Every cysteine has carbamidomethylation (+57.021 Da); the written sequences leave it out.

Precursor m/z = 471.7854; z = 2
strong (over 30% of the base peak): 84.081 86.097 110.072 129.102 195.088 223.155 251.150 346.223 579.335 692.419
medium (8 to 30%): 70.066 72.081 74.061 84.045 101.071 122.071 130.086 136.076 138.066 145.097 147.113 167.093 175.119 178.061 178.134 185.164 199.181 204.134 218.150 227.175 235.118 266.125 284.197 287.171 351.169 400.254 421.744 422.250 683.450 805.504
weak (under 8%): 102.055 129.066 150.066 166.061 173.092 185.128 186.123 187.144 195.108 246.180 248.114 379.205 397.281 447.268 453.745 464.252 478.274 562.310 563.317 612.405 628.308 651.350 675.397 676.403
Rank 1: HILPHVAR
Match confidence: 0.99
Modifications: none; Formula: C43H71N15O9; Theoretical neutral mass: 941.5559 Da; Mass error: +0.3 ppm; Intensity explained: 46%; Bonds covered: 4 of 7; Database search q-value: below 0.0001; Source protein: Surfeit locus protein 4 (DPMN_049059, A0A9D4DCS6); Protein positions: 24-31; Protein's organism: Dreissena polymorpha
Labelled peaks: 70.066 imm. P | 72.081 imm. V | 86.097 imm. L/I | 110.072 imm. H | 175.119 y1+ | 199.181 internal IL-CO | 223.155 a2+ | 227.175 internal IL | 235.118 internal PH | 251.150 b2+ | 346.223 b3-H2O+ | 447.268 internal LPHV | 562.310 y5-NH3+ | 579.335 y5+ | 675.397 y6-NH3+ | 692.419 y6+ | 805.504 y7+
Further peaks fit a co-eluting peptide: GHAIVLM[Oxidation]GK/2 at m/z 471.27, with 147.113 y1+ | 195.088 b2+ | 204.134 y2+ | 266.125 b3+ | 351.169 y3+ | 464.252 y4+ | 478.274 b5+ | 676.403 y6+

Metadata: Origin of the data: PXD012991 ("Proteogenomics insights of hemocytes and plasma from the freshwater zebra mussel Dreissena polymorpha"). Sampled organism(s): Dreissena polymorpha. The proteins underwent trypsin digestion. Run on Q Exactive.